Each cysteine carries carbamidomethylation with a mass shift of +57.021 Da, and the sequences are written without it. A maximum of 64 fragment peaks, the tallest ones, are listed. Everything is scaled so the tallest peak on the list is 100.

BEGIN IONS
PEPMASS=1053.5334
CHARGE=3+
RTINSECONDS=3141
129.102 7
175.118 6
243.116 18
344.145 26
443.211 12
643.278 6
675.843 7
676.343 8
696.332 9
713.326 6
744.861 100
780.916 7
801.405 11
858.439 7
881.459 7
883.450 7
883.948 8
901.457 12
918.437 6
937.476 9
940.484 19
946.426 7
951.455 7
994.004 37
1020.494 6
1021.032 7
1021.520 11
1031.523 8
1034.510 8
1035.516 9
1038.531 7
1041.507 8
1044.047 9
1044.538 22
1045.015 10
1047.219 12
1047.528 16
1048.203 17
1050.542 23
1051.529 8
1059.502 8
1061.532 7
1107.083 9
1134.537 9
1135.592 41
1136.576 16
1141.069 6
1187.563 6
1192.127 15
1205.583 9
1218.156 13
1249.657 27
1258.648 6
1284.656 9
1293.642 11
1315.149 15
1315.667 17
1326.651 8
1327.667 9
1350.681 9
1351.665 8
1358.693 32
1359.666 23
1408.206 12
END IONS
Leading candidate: DDIVSMDLGLINASLLPPPECTRQGGHPR (confident)
Elemental formula: C134H220N40O44S2
Precursor error: +4.3 ppm
Bonds covered: 14 of 28
Neutral mass: 3157.578 Da
Stretches of unproven order: D1-I3, N12-A13, S14-L15, P18-P28
Marked peaks: y13^2 at 744.861; y21^2 at 1135.592; y18^2 at 994.004; y25^2 at 1358.693; y23^2 at 1249.657; b3 at 344.145; y19^2 at 1050.542; precursor-H2O^3 at 1047.528; y22^2 at 1192.127; y24^2 at 1315.149; b4 at 443.211; y16^2 at 901.457; y26^2 at 1408.206; y14^2 at 801.405; y20^2 at 1107.083; y12^2 at 696.332; b10-H2O at 1041.507; b10 at 1059.502; b9 at 946.426; y1 at 175.118; b6-H2O at 643.278

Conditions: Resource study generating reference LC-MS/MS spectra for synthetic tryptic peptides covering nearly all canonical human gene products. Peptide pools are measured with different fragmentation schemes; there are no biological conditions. Sample details: run type: standard. Tandem mass spectra were obtained by HCD. The peptides are synthetic standards.